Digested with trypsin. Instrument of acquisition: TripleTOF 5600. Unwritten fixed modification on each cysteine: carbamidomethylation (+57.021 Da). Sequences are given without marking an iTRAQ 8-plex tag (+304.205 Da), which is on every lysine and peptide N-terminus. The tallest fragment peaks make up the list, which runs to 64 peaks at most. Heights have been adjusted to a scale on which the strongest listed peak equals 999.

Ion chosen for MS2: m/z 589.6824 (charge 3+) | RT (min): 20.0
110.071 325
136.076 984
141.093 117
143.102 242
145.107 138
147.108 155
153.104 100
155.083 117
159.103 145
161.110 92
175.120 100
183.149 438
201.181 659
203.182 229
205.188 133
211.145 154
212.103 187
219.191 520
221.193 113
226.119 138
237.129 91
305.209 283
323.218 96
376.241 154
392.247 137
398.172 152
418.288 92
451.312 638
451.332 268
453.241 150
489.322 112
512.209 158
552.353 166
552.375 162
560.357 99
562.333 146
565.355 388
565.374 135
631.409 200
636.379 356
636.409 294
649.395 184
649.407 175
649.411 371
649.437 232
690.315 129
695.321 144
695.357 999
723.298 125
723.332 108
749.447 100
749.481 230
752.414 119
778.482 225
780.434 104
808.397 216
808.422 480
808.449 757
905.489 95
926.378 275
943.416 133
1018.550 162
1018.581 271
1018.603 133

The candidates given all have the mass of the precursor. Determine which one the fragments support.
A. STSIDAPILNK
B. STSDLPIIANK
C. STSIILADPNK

Answer: B (STSDLPIIANK). The matched b and y ions number 4 for A, 9 for B and 3 for C.

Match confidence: confident
Fragment assignments: 392.247 [b1], 451.312 [y1], 565.355 [y2], 636.409 [y3], 695.357 [b4], 749.481 [y4], 808.449 [b5], 905.489 [b6], 1018.581 [b7]